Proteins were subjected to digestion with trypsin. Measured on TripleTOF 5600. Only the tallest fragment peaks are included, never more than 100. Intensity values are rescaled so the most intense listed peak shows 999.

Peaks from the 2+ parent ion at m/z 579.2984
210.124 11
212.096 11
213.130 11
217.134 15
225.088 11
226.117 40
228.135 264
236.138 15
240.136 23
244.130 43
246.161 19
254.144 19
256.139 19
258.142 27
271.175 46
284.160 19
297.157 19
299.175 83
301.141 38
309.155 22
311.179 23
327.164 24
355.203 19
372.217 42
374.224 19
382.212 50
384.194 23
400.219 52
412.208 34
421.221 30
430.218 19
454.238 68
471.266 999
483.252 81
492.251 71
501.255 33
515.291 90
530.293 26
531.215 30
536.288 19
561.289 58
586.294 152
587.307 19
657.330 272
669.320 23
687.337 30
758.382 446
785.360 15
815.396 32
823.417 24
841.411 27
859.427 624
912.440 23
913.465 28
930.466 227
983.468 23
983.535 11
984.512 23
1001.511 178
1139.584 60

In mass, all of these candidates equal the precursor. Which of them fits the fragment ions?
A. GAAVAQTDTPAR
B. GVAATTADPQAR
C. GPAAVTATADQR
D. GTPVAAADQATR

B (GVAATTADPQAR). Matching b and y ions: 7 for A, 16 for B, 3 for C and 2 for D.

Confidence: 0.99
Peak assignments:
246.161: y2 +AR
471.266: y4 +PQ
586.294: y5 +D
657.330: y6 +A
758.382: y7 +T
859.427: y8 +T
430.218: y8^2
930.466: y9 +A
1001.511: y10 +A
501.255: y10^2
228.135: b3 +GVA
299.175: b4 +A
400.219: b5 +T
687.337: b8 +TAD
912.440: b10 +PQ
983.468: b11 +A
454.238: y4-NH3
841.411: y8-H2O
492.251: y10-H2O^2
210.124: b3-H2O
382.212: b5-H2O
483.252: b6-H2O
669.320: b8-H2O
271.175: a4
244.130: internal AAT
297.157: internal PQA